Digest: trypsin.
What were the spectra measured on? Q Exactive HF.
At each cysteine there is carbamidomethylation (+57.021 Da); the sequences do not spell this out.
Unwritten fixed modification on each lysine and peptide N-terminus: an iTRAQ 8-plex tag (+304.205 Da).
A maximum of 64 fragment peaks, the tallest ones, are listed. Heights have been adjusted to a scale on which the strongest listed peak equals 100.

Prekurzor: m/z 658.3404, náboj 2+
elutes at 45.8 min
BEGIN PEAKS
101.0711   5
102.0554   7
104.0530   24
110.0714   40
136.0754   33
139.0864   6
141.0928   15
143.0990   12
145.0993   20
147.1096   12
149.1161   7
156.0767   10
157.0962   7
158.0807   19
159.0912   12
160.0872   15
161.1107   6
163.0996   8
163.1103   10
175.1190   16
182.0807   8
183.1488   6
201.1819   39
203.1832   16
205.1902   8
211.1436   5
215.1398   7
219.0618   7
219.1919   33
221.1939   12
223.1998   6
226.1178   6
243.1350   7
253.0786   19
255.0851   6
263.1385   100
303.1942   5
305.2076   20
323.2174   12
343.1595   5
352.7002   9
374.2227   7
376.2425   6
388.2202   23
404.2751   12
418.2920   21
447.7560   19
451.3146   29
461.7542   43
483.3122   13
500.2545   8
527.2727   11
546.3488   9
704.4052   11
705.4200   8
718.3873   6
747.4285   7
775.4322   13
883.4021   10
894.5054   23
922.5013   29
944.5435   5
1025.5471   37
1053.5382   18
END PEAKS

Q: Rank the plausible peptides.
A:
1) RNEAFMPF (confidence 90%)

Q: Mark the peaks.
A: 263.14 y2 | 461.75 b5++ | 1025.55 a6 | 922.50 b5 | 104.05 immonium M | 894.51 a5 | 388.22 b4++ | 1053.54 b6 | 775.43 b4 | 527.27 b6++ | 102.06 immonium E

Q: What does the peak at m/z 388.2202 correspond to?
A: The peak at m/z 388.2202 is assigned to b4++, which represents the first 4 residues (RNEA), charge 2+.

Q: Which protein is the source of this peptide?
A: Cytochrome P450 2J3 (C7M84_007246, A0A423TCP3), residues 420 to 427; number of other genes with the same peptide: 1.

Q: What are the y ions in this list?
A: y2.